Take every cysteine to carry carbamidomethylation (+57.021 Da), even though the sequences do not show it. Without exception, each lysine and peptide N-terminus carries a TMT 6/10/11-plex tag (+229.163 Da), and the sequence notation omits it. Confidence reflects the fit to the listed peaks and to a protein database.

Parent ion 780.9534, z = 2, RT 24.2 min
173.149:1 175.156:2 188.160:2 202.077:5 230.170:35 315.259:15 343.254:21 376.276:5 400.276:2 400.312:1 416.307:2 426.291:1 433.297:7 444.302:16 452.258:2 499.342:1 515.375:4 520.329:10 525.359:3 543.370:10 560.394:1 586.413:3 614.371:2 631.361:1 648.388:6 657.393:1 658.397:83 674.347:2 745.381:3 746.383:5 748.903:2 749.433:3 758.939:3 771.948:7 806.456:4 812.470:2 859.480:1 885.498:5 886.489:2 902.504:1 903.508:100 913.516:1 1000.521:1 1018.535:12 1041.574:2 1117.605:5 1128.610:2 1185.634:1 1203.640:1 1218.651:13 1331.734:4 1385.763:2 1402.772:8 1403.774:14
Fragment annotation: 376.276 y1, 433.297 y2, 520.329 y3, 648.388 y4, 749.433 y5, 806.456 y6, 903.508 y7, 452.258 y7^2+, 1018.535 y8, 1117.605 y9, 1218.651 y10, 343.254 b1, 444.302 b2, 543.370 b3, 658.397 b4, 812.470 b6, 913.516 b7, 1041.574 b8, 1128.610 b9, 1185.634 b10, 631.361 y4-17, 885.498 y7-18, 886.489 y7-17, 1000.521 y8-18, 426.291 b2-18, 525.359 b3-18, 315.259 a1, 416.307 a2, 515.375 a3, 771.948 parent-18^2+, 230.170 whole tag
Proposed peptides:
* ITVDPGTQSGK (confidence 99%)
Formula: C62[13C]8H119N15[15N]2O22
Calculated mass: 1559.8925 Da
Precursor mass error: -0.1 ppm
Share of listed intensity explained: 85%
Cleavages seen: 10 of 10
Measured neutral mass: 1559.892 Da
Residues the ladder does not order: none

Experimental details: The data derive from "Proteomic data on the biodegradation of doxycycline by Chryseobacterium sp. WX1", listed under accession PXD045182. The biological material was derived from Chryseobacterium sp. P567. Sample details: strain: WX1; material: cells; time: 24 h; medium: doxycycline degradation medium. Protein cleavage by trypsin. Mass spectrometer Orbitrap Exploris 480, fragmentation HCD.